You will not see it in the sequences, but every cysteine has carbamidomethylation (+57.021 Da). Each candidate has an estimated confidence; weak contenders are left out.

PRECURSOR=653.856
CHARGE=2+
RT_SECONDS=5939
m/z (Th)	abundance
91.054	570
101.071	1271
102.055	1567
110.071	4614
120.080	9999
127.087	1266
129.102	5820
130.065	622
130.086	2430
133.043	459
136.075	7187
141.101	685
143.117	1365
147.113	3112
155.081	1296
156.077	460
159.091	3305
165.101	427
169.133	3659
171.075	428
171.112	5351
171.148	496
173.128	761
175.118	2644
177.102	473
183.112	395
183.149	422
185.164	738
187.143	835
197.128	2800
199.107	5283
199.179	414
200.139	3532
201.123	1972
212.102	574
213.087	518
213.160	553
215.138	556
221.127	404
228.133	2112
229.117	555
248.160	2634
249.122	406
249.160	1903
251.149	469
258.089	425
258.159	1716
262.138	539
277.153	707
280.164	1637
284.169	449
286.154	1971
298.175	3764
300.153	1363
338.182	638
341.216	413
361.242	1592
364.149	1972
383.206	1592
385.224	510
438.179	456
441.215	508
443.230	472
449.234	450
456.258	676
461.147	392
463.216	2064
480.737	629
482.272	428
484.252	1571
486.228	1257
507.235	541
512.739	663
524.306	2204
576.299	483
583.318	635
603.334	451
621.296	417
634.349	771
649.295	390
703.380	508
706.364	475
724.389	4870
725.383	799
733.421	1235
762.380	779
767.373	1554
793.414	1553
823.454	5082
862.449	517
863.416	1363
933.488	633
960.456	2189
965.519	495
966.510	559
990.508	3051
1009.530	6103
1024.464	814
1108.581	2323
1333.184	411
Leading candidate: TPVWVAEYITK (confidence 0.99)
Elemental formula: C63H95N13O17
Calculated mass: 1305.6969 Da
Share of listed intensity explained: 47%
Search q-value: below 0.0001
Explained peaks:
ion	m/z
immonium Y	136.075
y8	1009.530
y1-H2O	129.102
a2	171.112
b2	199.107
y7	823.454
y6	724.389
b3	298.175
immonium W	159.091
y1	147.113
y2	248.160
y1-NH3	130.086
y4	524.306
internal-VAEY	463.216
internal-AEY	364.149
b3-H2O	280.164
y3	361.242
internal-PVW	383.206
b4	484.252
immonium E	102.055
internal-VAE	300.153
a4	456.258
b5	583.318
internal-VWV	385.224
y6-H2O	706.364
y10 2+	603.334
internal-PVWV	482.272

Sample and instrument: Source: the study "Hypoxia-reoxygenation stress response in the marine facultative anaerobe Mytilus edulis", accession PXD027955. The sample under study is from Mytilus edulis. Experimental condition: material: digestive gland mitochondria; extract: phosphoprotein enrichment; treatment: normoxic control. Proteolysis was carried out with trypsin. Instrument of acquisition: Q Exactive.